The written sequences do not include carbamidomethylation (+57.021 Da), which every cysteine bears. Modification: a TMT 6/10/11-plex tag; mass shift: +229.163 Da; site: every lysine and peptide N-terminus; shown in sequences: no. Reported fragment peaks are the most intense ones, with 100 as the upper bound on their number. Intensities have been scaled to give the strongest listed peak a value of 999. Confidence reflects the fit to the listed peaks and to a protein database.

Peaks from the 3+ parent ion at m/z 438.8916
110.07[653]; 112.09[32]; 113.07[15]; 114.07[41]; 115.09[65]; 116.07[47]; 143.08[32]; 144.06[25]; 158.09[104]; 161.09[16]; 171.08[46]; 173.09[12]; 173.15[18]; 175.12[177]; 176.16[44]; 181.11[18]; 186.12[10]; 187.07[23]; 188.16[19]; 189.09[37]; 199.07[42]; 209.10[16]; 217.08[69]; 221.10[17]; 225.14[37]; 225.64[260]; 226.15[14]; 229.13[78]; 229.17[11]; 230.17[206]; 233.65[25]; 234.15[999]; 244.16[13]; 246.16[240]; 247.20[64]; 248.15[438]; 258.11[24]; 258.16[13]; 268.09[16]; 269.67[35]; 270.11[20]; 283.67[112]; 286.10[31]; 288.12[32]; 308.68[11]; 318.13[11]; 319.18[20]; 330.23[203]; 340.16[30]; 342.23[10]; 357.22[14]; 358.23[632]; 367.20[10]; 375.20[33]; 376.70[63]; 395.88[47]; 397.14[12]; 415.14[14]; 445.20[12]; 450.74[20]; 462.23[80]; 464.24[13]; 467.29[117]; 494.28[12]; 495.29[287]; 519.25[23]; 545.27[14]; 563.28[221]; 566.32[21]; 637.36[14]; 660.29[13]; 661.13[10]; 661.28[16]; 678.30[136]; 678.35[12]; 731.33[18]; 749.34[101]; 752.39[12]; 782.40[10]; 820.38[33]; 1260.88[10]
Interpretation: QHAADTSEAR (high)
Mass error: +0.2 ppm | Intensity explained: 69% | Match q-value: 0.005 | Species: Homo sapiens | Stretches of unproven order: none
What each peak is: 110.07 -> immonium H | 358.23 -> b1 | 248.15 -> b2 2+ | 495.29 -> b2 | 246.16 -> y2 | 563.28 -> y5 | 230.17 -> cleaved tag | 330.23 -> a1 | 175.12 -> y1 | 678.30 -> y6 | 467.29 -> a2 | 283.67 -> b3 2+ | 158.09 -> y1-NH3 | 749.34 -> y7 | 462.23 -> y4 | 229.13 -> y2-NH3 | 217.08 -> internal DT | 115.09 -> internal AA-CO | 376.70 -> b5 2+ | 171.08 -> internal TS-H2O | 199.07 -> internal DT-H2O | 189.09 -> internal TS | 375.20 -> y3 | 820.38 -> y8 | 112.09 -> immonium R-NH3 | 288.12 -> internal ADT | 143.08 -> internal AA | 258.11 -> internal AAD | 187.07 -> internal AD | 566.32 -> b3 | 270.11 -> internal ADT-H2O | 319.18 -> b4 2+ | 181.11 -> internal HA-CO | 731.33 -> y7-H2O | 661.28 -> y6-NH3 | 209.10 -> internal HA | 161.09 -> internal TS-CO | 545.27 -> y5-H2O | 637.36 -> b4 | 660.29 -> y6-H2O | 752.39 -> b5 | 445.20 -> y4-NH3 | 318.13 -> internal TSE

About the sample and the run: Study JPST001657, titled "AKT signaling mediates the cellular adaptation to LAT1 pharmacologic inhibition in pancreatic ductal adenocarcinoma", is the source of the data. In terms of species, the sample is from Homo sapiens. The study asks how pancreatic cancer cells adapt to pharmacologic inhibition of the amino acid transporter LAT1. MIA PaCa-2 cells were treated with the LAT1 inhibitor JPH203, and a second experiment combined it with the AKT inhibitor MK-2206. Each experiment is one TMT-multiplexed set: the phosphoproteomics set was enriched by IMAC and run as several fractions, and the combination set was run as two runs. Digestion of the proteins employed trypsin. The data come from Q Exactive.